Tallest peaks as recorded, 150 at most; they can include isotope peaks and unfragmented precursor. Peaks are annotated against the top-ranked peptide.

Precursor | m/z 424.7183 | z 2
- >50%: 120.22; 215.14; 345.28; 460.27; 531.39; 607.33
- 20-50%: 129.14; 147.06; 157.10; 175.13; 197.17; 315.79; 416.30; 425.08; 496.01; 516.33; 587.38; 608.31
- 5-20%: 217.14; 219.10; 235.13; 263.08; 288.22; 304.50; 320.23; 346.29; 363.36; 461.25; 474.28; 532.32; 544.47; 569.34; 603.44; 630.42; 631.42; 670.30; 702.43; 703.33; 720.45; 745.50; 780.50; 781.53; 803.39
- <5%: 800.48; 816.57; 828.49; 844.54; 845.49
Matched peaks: y1 +R at 175.13, y2 +L at 288.22, y5 +CDT at 607.33, y6 +L at 720.45, b3 +QLC at 345.28, b4 +D at 460.27, y1-H2O at 157.10, y6-H2O at 702.43, b4 isotope at 461.25, y5 isotope at 608.31
Interpretation: QLCDTLR
Match confidence: 95%
Elemental formula: C34H61N11O12S
Error: -0.2 ppm
Bond coverage: 6 of 6
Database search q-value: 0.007
Source protein: DnaJ heat shock protein family (Hsp40) member C13 (Dnajc13, D4AFX7)
Protein positions: 1265-1271
Organism: Mus musculus
Observed mass: 847.422 Da

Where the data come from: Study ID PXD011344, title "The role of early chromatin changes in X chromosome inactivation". Species: Mus musculus. The study examines the order of chromatin and transcription changes during X chromosome loss of activity, induced by doxycycline-driven Xist expression in female mouse embryonic stem cells. To find HDAC3 interaction partners, anti-FLAG immunoprecipitations from endogenously 3xFLAG-tagged HDAC3 cells were compared with untagged parental cells by label-free mass spectrometry, in five replicates each. Experimental condition: strain: TX1072 female embryonic stem cell line or derived clone; material: embryonic stem cell nuclear extract; extract: anti-FLAG immunoprecipitation, on-bead digest. The digesting enzyme was trypsin. The instrument was Orbitrap Fusion, and the fragmentation method was HCD. The fragment scans are low resolution (about ±0.5 m/z).